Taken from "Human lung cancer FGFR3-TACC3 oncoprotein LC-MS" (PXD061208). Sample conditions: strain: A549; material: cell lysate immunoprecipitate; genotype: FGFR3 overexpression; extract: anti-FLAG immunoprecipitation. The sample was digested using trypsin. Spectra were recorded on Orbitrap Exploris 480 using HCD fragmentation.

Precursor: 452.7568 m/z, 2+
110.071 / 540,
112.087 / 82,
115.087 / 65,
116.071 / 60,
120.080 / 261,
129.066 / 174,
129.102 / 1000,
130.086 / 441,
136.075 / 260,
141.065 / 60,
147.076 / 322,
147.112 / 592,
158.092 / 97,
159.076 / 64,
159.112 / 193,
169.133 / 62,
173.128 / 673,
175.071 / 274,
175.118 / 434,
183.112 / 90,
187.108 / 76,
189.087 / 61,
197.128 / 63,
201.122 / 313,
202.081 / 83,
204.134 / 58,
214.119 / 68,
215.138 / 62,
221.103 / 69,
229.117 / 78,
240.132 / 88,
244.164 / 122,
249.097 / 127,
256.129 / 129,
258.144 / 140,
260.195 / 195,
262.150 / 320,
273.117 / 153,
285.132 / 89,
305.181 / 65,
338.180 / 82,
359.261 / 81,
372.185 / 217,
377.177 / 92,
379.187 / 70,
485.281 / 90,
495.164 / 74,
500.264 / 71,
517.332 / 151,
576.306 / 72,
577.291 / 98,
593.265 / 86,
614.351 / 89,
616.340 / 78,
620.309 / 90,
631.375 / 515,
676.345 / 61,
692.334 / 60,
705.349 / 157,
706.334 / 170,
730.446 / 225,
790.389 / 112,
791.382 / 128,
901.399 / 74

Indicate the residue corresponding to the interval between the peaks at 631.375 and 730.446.
The spacing comes out at 99.071. That corresponds to valine (V), residue mass 99.068.

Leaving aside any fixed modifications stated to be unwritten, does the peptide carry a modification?
Negative.

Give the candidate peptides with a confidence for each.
{"SSVNSAVLK": "99%"}

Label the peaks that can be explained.
y1-H2O at 129.102, y1-NH3 at 130.086, a2 at 147.076, y1 at 147.112, b2 at 175.071, internal SAV-H2O at 240.132, b3-H2O at 256.129, internal SAV at 258.144, y2 at 260.195, internal NSA at 273.117, y3 at 359.261, internal VNSA at 372.185, y5 at 517.332, y6-NH3 at 614.351, y6 at 631.375, y7 at 730.446

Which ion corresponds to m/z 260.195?
m/z 260.195 is labelled y2, which refers to the last 2 residues (LK), charge 1+.

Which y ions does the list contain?
y1, y2, y3, y5, y6 and y7.

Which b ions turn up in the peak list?
b2.